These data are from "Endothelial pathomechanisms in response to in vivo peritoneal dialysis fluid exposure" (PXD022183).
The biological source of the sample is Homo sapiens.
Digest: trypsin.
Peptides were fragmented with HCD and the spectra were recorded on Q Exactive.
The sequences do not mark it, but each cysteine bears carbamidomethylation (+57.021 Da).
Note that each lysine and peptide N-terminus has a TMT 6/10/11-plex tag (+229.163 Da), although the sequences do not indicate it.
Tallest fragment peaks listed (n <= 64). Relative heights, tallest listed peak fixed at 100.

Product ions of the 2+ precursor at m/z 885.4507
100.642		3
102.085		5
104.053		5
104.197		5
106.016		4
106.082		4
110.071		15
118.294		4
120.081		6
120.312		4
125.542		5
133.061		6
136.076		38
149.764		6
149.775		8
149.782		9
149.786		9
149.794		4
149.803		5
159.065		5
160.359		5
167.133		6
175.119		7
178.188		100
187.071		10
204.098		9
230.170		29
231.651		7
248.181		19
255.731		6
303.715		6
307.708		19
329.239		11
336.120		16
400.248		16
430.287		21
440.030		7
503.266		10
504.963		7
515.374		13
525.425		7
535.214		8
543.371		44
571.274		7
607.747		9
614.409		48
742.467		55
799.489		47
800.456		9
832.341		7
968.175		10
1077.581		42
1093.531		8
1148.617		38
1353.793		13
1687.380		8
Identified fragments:
m/z 133.06: y1
m/z 204.10: y2
m/z 329.24: b1
m/z 430.29: b2
m/z 543.37: b3
m/z 614.41: b4
m/z 742.47: b5
m/z 799.49: b6
m/z 1077.58: b8
m/z 1148.62: b9
m/z 187.07: y2-17
m/z 515.37: a3
m/z 336.12: int(GYD)
m/z 104.05: imm M
m/z 136.08: imm Y
m/z 230.17: whole tag
Candidate: VTIAQGYDALSSMAN
Confidence: 99%
Next best: none
Theoretical neutral mass: 1768.8868 Da | Precursor mass error: +0.0 ppm | Share of listed intensity explained: 52% | Bond coverage: 10 of 14 | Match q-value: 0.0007 | Source protein: NAD(P) transhydrogenase, mitochondrial (NNT, Q13423) | Location: 183-197 | Organism: Homo sapiens